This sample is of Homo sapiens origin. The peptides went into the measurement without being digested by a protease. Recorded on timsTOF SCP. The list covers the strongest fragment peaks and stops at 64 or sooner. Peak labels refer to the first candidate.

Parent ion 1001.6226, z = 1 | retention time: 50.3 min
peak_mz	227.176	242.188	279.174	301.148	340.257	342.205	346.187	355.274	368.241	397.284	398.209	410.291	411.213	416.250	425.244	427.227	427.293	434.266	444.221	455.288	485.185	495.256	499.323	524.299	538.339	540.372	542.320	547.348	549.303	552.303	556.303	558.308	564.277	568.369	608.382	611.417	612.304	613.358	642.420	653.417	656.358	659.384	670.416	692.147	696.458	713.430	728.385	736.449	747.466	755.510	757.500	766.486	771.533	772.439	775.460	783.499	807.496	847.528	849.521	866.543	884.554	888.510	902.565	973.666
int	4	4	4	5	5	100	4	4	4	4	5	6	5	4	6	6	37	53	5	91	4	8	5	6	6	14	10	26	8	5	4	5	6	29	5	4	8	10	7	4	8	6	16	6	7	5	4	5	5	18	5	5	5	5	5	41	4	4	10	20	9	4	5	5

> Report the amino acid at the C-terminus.
The residue is valine (V).

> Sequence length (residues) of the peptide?
9 residues in total.

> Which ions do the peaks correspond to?
y4 = 434.27; y5 +I = 547.35; y7 +DI = 775.46; b2 +LL = 227.18; b3 +D = 342.21; b4 +I = 455.29; b5 +I = 568.37; b6 +K = 696.46; b7 +S = 783.50; b8 +T = 884.55; y4-H2O = 416.25; y6-H2O = 642.42; b7-NH3 = 766.49; b8-H2O = 866.54; a4 = 427.29; a5 = 540.37; a7 = 755.51; int(IK) = 242.19; int(IIK) = 355.27

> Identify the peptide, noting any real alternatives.
LLDIIKSTV [99%]

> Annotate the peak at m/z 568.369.
Ion: b5. m/z: 568.369. Corresponds to the first 5 residues (LLDII), charge 1+.

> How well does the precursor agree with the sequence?
Computed m/z 1001.6241, giving -1.5 ppm error.